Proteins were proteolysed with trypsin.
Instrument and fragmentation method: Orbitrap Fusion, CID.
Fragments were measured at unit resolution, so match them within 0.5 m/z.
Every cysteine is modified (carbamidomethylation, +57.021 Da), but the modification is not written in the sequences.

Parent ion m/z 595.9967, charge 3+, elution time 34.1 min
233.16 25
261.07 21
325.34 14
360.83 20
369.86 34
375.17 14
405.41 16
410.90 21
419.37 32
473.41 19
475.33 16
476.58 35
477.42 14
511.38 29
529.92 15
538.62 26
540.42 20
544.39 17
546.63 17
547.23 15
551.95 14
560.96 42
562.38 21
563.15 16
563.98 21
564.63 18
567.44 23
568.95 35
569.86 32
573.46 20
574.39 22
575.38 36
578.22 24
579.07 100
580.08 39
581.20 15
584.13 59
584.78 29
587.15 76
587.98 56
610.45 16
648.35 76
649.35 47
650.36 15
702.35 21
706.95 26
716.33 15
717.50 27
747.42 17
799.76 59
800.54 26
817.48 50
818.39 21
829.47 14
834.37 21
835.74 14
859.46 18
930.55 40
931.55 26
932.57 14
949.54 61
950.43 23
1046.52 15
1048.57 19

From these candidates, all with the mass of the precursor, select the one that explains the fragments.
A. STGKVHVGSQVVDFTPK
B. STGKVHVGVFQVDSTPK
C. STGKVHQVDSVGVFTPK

C, which is STGKVHQVDSVGVFTPK. The number of matched b and y ions is 5 for A, 5 for B and 14 for C.

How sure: secure
Peak assignments: {"369.86": "b7^2", "419.37": "b8^2", "473.41": "b5", "475.33": "y9^2 or y4-17", "476.58": "b9^2", "511.38": "b10-18^2", "574.39": "y5-17", "610.45": "b6", "648.35": "y6", "706.95": "y13^2", "747.42": "y7", "799.76": "y15^2", "834.37": "y8", "949.54": "y9", "950.43": "y9 13C", "1048.57": "y10"}